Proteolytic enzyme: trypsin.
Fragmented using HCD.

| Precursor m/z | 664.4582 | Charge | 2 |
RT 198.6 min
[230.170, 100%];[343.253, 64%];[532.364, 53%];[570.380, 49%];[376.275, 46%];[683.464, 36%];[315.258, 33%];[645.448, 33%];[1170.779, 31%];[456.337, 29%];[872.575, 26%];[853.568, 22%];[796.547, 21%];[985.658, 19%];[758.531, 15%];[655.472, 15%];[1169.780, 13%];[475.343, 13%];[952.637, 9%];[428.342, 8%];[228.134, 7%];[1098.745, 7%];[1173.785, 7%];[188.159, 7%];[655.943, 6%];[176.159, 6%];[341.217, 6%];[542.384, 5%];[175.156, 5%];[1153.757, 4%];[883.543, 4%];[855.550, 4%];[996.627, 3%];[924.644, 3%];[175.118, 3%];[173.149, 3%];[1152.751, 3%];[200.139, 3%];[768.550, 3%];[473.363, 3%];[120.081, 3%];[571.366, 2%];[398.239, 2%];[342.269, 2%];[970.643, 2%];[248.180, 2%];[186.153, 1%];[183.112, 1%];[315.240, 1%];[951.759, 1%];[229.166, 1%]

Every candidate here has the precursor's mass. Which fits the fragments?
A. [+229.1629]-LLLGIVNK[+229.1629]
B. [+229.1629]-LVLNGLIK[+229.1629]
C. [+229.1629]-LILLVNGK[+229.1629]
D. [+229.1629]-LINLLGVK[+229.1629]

Choice D, [+229.1629]-LINLLGVK[+229.1629].

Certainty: near certain
Fragment matches: 200.139 [internal IN-CO]; 228.134 [internal IN]; 230.170 [cleaved tag]; 315.258 [a1]; 341.217 [internal INL]; 343.253 [b1]; 376.275 [y1]; 398.239 [internal NLLG]; 428.342 [a2]; 456.337 [b2]; 475.343 [y2]; 532.364 [y3]; 542.384 [a3]; 570.380 [b3]; 645.448 [y4]; 655.472 [a4]; 655.943 [prec-NH3 2+]; 683.464 [b4]; 758.531 [y5]; 768.550 [a5]; 796.547 [b5]; 853.568 [b6]; 855.550 [y6-NH3]; 872.575 [y6]; 924.644 [a7]; 952.637 [b7]; 985.658 [y7]